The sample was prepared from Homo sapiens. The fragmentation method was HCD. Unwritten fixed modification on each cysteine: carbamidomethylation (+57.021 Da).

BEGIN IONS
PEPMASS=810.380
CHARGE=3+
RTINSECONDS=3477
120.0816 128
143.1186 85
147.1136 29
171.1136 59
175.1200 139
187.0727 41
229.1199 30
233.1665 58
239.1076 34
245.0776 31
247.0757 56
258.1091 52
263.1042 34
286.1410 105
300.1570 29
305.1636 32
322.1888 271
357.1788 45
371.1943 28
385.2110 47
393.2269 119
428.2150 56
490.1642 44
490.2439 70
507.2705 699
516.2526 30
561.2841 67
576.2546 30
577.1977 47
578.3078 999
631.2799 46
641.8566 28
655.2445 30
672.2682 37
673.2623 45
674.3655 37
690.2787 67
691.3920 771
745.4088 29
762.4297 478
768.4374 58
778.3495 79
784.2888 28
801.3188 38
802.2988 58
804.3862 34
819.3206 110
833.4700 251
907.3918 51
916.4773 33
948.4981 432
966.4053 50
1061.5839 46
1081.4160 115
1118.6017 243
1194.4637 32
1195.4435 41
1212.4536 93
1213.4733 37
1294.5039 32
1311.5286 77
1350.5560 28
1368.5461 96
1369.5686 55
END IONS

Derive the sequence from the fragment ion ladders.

At charge 3+, a precursor m/z of 810.380 gives a neutral mass of 2428.118 Da.

The y ladder begins at 19.018 (water plus a proton) and is read from the C-terminus:
y1 175.1200: +156.1022 = R
y2 322.1888: +147.0688 = F
y3 393.2269: +71.0381 = A
y4 507.2705: +114.0436 = N
y5 578.3078: +71.0373 = A
y6 691.3920: +113.0842 = L/I
y7 762.4297: +71.0377 = A
y8 833.4700: +71.0403 = A
y9 948.4981: +115.0281 = D
y10 1061.5839: +113.0858 = L/I
y11 1118.6017: +57.0178 = G
Delta (MH+ - last y): 1310.52 = residues left unassigned

The b ladder begins at 1.007 (a proton) and is read from the N-terminus:
b2 247.0757: +246.0684 = possibly D + M
b4 490.1642: +243.0885 = possibly D + Q, or E + N, or G + W
b5 577.1977: +87.0335 = S
b6 690.2787: +113.0810 = L/I
b7 819.3206: +129.0419 = E
b8 966.4053: +147.0847 = F
b9 1081.4160: +115.0107 = D
b10 1212.4536: +131.0376 = M
b11 1311.5286: +99.0750 = V
b12 1368.5461: +57.0175 = G

What the steps support is {246.0684}{243.0885}SLEFDMVGLDAALANAFR; they leave the rest open. Any L could be I.

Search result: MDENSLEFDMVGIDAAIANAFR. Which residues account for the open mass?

Gap 246.0684 -> MD (246.067)
Gap 243.0885 -> EN (243.086)
The whole peptide comes to 2428.104 Da, against 2428.118 measured.

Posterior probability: 99%
Identified fragments: 175.1200: y1, 322.1888: y2, 393.2269: y3, 507.2705: y4, 578.3078: y5, 691.3920: y6, 762.4297: y7, 833.4700: y8, 948.4981: y9, 1061.5839: y10, 1118.6017: y11, 247.0757: b2, 490.1642: b4, 577.1977: b5, 690.2787: b6, 819.3206: b7, 966.4053: b8, 1081.4160: b9, 1212.4536: b10, 1311.5286: b11, 1368.5461: b12, 305.1636: y2-NH3, 490.2439: y4-NH3, 561.2841: y5-NH3, 674.3655: y6-NH3, 745.4088: y7-NH3, 672.2682: b6-H2O, 673.2623: b6-NH3, 801.3188: b7-H2O, 802.2988: b7-NH3, 1194.4637: b10-H2O, 1195.4435: b10-NH3, 1294.5039: b11-NH3, 1350.5560: b12-H2O, 804.3862: parent-H2O³⁺, 143.1186: int GI-CO, 171.1136: int GI, 187.0727: int DA, 229.1199: int ID, 245.0776: int DE, 258.1091: int DAA, 263.1042: int FD, 286.1410: int GID, 300.1570: int IDA, 357.1788: int GIDA, 371.1943: int IDAA, 385.2110: int VGID, 120.0816: Imm-F